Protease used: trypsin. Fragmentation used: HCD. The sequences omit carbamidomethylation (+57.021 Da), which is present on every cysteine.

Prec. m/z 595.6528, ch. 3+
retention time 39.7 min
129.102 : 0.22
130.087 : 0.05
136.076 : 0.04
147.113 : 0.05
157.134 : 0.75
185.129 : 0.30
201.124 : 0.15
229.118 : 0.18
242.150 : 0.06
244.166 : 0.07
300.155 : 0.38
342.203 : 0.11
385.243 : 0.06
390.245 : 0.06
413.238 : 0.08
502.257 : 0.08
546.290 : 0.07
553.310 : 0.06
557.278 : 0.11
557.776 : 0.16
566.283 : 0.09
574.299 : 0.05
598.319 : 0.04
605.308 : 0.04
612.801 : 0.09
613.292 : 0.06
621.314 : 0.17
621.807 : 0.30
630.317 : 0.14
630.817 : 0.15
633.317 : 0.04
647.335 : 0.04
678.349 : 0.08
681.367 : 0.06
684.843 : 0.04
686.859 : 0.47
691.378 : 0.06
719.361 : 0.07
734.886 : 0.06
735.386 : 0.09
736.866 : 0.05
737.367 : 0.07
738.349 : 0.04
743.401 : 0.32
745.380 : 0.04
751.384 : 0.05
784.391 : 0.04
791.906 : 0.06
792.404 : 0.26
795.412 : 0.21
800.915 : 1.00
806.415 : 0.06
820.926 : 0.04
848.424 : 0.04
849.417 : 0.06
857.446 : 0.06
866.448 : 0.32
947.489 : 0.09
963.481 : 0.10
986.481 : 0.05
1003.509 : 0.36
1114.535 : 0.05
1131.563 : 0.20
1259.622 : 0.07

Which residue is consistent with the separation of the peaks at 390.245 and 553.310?
The gap is 163.065, which matches tyrosine (Y), residue mass 163.063.

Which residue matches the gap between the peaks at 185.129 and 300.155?
Peak-to-peak difference 115.026; matches aspartate (D), residue mass 115.027.

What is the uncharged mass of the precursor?
(m/z − 1.00728) × 3 = 1783.937 Da.

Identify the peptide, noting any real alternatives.
1) ALDLLQQHANQYRSK (prob. 0.99)

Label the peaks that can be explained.
* 129.10 = y1-H2O
* 130.09 = y1-NH3
* 136.08 = immonium Y
* 147.11 = y1
* 157.13 = a2
* 185.13 = b2
* 201.12 = internal-LD-CO
* 229.12 = internal-LD
* 242.15 = internal-LQ
* 300.16 = b3
* 342.20 = internal-LDL
* 385.24 = a4
* 390.25 = y3
* 413.24 = b4
* 502.26 = y8++
* 553.31 = y4
* 557.28 = y9-H2O++
* 557.78 = y9-NH3++
* 566.28 = y9++
* 621.31 = y10-H2O++
* 621.81 = y10-NH3++
* 630.32 = y10++
* 630.82 = y10++ isotope
* 678.35 = y11-NH3++
* 681.37 = y5
* 686.86 = y11++
* 734.89 = y12-NH3++
* 735.39 = y12-NH3++ isotope
* 743.40 = y12++
* 791.91 = y13-H2O++
* 792.40 = y13-NH3++
* 795.41 = y6
* 800.92 = y13++
* 849.42 = y7-NH3
* 857.45 = y14++
* 866.45 = y7
* 986.48 = y8-NH3
* 1003.51 = y8
* 1114.54 = y9-NH3
* 1131.56 = y9
* 1259.62 = y10

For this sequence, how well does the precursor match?
The computed m/z is 595.6516; the error is therefore +2.0 ppm.

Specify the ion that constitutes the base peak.
The ion y13++ gives the peak at m/z 800.915; it corresponds to the last 13 residues (DLLQQHANQYRSK), charge 2+.

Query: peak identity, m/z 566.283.
The ion observed at m/z 566.283 is y9++. It represents the last 9 residues (QHANQYRSK), charge 2+.

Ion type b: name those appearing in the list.
b2, b3 and b4.